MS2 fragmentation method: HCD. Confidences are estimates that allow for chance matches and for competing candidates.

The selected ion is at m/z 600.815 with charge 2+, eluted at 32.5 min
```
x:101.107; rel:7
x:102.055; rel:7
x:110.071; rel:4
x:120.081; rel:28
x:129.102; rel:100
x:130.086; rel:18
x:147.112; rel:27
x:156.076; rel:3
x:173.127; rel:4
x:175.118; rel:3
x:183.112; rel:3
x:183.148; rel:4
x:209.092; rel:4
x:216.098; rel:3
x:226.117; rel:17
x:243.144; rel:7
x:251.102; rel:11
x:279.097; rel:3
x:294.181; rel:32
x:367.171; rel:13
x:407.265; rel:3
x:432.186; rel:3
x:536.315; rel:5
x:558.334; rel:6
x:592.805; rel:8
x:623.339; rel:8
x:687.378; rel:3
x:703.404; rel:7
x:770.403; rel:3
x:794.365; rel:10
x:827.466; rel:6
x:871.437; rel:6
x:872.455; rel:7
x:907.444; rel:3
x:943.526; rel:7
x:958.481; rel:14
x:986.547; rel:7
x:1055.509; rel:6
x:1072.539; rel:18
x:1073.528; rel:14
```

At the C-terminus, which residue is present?
Lysine (K)

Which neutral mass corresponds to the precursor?
1199.615 Da, found by subtracting 1.00728 from the m/z and multiplying the difference by 2.

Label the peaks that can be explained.
y1-H2O = 129.10 | y2 = 294.18 | F immonium = 120.08 | y1 = 147.11 | y9 = 1072.54 | y1-NH3 = 130.09 | b2-NH3 = 226.12 | y8 = 958.48 | b7 = 794.37 | y5 = 623.34 | b2 = 243.14 | a1 = 101.11 | E immonium = 102.06 | y9-NH3 = 1055.51 | y3 = 407.27 | y6 = 770.40 | b8 = 907.44

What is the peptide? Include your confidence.
KNSTFSEIFK
P(correct): 99%
Not ruled out: -